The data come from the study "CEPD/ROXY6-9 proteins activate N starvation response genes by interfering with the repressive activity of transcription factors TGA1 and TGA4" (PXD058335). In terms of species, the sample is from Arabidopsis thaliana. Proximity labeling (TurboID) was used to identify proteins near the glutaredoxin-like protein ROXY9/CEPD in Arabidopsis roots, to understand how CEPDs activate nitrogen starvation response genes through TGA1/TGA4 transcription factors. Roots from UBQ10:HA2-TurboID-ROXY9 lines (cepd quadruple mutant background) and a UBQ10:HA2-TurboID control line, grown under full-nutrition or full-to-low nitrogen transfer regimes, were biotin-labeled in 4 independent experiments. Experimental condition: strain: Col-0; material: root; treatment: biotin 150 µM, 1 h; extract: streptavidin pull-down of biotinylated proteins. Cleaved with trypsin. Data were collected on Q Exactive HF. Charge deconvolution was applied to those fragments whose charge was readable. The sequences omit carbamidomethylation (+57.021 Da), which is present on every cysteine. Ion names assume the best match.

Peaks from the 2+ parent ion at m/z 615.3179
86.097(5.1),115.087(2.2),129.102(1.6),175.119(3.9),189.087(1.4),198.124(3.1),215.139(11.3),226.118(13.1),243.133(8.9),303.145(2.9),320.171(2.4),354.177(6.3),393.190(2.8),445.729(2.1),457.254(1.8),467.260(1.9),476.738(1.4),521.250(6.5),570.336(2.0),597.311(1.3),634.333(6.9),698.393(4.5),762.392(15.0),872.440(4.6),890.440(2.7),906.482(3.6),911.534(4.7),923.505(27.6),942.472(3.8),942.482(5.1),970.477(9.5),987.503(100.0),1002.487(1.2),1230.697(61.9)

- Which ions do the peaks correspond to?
  175.12 y1
393.19 y3
521.25 y4
634.33 y5
762.39 y6
445.73 y7(2+)
987.50 y8
243.13 b2
457.25 y4-CH4SO
570.34 y5-CH4SO
698.39 y6-CH4SO
923.51 y8-CH4SO
970.48 y8-NH3
215.14 a2
198.12 internal PQ-CO
226.12 internal PQ
354.18 internal PQQ
467.26 internal PQQI
86.10 imm. L/I

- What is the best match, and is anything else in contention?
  {"LEPQQIQAM[+15.9949]R": "near certain"}